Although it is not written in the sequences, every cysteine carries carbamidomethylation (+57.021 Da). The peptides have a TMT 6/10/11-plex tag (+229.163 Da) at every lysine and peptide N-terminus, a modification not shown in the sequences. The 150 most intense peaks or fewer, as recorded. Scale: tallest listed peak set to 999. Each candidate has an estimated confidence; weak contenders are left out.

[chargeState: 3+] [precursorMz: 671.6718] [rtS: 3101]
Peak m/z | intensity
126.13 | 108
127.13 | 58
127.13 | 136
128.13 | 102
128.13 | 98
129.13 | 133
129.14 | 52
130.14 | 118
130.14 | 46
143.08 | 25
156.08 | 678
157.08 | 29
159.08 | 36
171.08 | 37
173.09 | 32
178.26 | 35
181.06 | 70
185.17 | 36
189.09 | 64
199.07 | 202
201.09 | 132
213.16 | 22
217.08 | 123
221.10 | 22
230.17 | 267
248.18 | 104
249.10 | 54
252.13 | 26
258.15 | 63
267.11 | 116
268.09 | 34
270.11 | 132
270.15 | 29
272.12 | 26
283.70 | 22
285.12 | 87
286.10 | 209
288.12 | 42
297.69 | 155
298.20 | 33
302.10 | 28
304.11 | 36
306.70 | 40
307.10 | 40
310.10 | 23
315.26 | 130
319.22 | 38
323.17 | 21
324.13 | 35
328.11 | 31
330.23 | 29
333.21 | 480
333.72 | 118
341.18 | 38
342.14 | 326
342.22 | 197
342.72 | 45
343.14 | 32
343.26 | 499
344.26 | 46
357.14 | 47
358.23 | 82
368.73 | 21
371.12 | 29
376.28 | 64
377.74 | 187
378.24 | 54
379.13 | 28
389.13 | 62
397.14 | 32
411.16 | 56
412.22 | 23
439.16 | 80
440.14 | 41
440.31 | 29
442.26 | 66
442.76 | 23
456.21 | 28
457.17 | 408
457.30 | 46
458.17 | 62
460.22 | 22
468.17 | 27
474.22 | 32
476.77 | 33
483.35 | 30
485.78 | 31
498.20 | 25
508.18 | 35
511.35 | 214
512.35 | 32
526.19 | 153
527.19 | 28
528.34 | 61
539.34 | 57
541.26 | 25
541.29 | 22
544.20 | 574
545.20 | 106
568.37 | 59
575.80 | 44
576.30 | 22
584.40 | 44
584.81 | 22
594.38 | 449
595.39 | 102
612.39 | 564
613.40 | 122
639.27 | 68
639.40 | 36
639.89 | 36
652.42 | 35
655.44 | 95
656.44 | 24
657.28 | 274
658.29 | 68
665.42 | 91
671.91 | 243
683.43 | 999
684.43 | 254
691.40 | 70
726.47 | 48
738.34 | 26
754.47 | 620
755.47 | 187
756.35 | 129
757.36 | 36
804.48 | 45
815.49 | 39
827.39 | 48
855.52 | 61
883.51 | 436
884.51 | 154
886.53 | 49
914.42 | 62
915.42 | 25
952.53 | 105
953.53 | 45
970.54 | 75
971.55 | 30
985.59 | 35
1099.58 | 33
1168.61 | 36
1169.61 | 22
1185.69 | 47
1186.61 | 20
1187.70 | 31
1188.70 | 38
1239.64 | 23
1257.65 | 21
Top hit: LPATAAESESAVISN(deam)GEH
Certainty: almost certain, 99%
Monoisotopic mass: 2011.9901 Da
Error: +1.7 ppm
Matched intensity: 76%
Bonds covered: 17 of 17
Precursor neutral mass: 2011.994 Da
Order not fixed by the main ion series: none
Assignments: 126.13 is reporter, 127.13 is reporter, 127.13 is reporter, 128.13 is reporter, 128.13 is reporter, 129.13 is reporter, 129.14 is reporter, 130.14 is reporter, 130.14 is reporter, 143.08 is AA internal, 156.08 is y1, 157.08 is y1 isotope, 159.08 is SA internal, 173.09 is AT internal, 185.17 is VI-CO internal, 189.09 is ES-CO internal, 199.07 is ES-H2O internal, 201.09 is AE internal, 213.16 is VI internal, 217.08 is ES internal, 230.17 is whole tag, 252.13 is PAT-H2O internal, 258.15 is SAV internal, 267.11 is y2-H2O, 270.11 is AES-H2O internal, 270.15 is PAT internal, 272.12 is AAE internal, 285.12 is y2, 286.10 is SES-H2O internal, 288.12 is AES internal, 302.10 is N(deam)GE internal, 304.11 is SES internal, 315.26 is a1, 324.13 is y3-H2O, 341.18 is PATA internal, 342.14 is y3, 343.14 is y3 isotope, 343.26 is b1, 344.26 is b1 isotope, 389.13 is SN(deam)GE internal, 412.22 is PATAA internal, 439.16 is y4-H2O, 440.14 is y4-NH3, 440.31 is b2, 457.17 is y4, 458.17 is y4 isotope, 483.35 is a3, 511.35 is b3, 512.35 is b3 isotope, 526.19 is y5-H2O, 527.19 is y5-H2O isotope, 541.26 is PATAAE internal, 544.20 is y5, 545.20 is y5 isotope, 584.40 is a4, 594.38 is b4-H2O, 595.39 is b4-H2O isotope, 612.39 is b4, 613.40 is b4 isotope, 639.27 is y6-H2O, 655.44 is a5, 656.44 is a5 isotope, 657.28 is y6, 658.29 is y6 isotope, 665.42 is b5-H2O, 683.43 is b5, 684.43 is b5 isotope, 726.47 is a6, 738.34 is y7-H2O, 754.47 is b6, 755.47 is b6 isotope, 756.35 is y7, 757.36 is y7 isotope, 827.39 is y8, 855.52 is a7, 883.51 is b7, 884.51 is b7 isotope, 914.42 is y9, 915.42 is y9 isotope, 952.53 is b8-H2O, 953.53 is b8-H2O isotope, 970.54 is b8, 971.55 is b8 isotope, 1099.58 is b9, 1168.61 is b10-H2O, 1169.61 is b10-H2O isotope, 1186.61 is b10, 1239.64 is b11-H2O, 1257.65 is b11

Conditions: Species of origin: Cricetulus griseus. The sample: tmt channels: CHO-K1-IgG cells, CHL-YN-IgG cells, lung tissue (triplicates); fraction: 24. Protease: trypsin. MS/MS on Orbitrap Fusion Lumos, fragmentation by HCD.